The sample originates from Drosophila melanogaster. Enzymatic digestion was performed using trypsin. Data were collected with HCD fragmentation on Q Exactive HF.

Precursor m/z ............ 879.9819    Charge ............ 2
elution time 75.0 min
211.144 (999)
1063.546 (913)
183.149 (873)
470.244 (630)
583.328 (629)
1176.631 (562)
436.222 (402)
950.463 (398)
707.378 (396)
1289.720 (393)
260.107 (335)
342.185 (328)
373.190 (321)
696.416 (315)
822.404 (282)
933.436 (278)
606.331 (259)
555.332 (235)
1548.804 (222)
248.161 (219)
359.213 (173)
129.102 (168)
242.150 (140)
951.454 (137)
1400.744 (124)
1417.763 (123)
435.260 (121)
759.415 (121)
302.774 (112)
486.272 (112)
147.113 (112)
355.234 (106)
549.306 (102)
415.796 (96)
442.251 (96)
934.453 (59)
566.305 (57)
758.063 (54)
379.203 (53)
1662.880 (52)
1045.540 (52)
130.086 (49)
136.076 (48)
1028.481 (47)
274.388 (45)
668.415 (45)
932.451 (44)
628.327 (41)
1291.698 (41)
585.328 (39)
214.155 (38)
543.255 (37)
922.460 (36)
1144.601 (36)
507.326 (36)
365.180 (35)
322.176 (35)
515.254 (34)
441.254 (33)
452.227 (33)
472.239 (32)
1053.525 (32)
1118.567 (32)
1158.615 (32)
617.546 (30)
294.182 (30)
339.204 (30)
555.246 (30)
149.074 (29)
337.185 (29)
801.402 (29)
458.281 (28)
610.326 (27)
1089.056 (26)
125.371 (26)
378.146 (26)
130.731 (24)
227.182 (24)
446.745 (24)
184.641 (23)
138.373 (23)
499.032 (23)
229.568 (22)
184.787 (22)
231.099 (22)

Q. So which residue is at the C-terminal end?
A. Residue: lysine (K).

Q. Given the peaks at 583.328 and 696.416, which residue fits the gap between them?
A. The match is leucine or isoleucine (L/I): gap 113.088, residue mass 113.084.

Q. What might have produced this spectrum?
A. PLMQLIIQDTGIGMTK 99%

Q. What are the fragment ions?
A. 147.11 = y1 | 248.16 = y2 | 379.20 = y3 | 436.22 = y4 | 549.31 = y5 | 606.33 = y6 | 707.38 = y7 | 822.40 = y8 | 950.46 = y9 | 1063.55 = y10 | 1176.63 = y11 | 1289.72 = y12 | 1417.76 = y13 | 1548.80 = y14 | 211.14 = b2 | 342.19 = b3 | 470.24 = b4 | 583.33 = b5 | 696.42 = b6 | 129.10 = y1-H2O | 130.09 = y1-NH3 | 932.45 = y9-H2O | 933.44 = y9-NH3 | 1045.54 = y10-H2O | 1158.62 = y11-H2O | 1400.74 = y13-NH3 | 566.31 = b5-NH3 | 183.15 = a2 | 442.25 = a4 | 555.33 = a5 | 668.42 = a6 | 214.16 = int. QL-CO | 242.15 = int. QL | 260.11 = int. MQ | 355.23 = int. QLI | 373.19 = int. LMQ | 486.27 = int. LMQL

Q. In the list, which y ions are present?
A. y1, y2, y3, y4, y5, y6, y7, y8, y9, y10, y11, y12, y13 and y14.

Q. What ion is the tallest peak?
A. The signal at m/z 211.144 corresponds to b2, namely the first 2 residues (PL), charge 1+.